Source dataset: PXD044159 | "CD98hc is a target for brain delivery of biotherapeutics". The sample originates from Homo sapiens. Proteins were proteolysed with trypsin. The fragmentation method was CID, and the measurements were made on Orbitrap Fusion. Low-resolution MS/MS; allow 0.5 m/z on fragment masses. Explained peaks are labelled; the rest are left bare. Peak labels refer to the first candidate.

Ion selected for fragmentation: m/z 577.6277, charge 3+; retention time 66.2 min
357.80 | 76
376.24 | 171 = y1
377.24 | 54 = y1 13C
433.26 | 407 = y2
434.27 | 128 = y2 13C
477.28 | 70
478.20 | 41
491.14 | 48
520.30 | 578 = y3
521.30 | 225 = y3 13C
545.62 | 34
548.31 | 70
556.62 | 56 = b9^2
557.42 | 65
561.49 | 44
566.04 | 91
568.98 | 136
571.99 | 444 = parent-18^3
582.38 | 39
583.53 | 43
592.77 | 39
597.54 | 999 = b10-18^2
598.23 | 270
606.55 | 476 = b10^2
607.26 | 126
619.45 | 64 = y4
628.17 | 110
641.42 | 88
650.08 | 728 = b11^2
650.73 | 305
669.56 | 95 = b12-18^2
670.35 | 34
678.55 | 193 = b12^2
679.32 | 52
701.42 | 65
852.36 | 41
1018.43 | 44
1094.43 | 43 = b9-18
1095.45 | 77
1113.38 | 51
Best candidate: HYLFYDGESVSGK(tmt) (55%)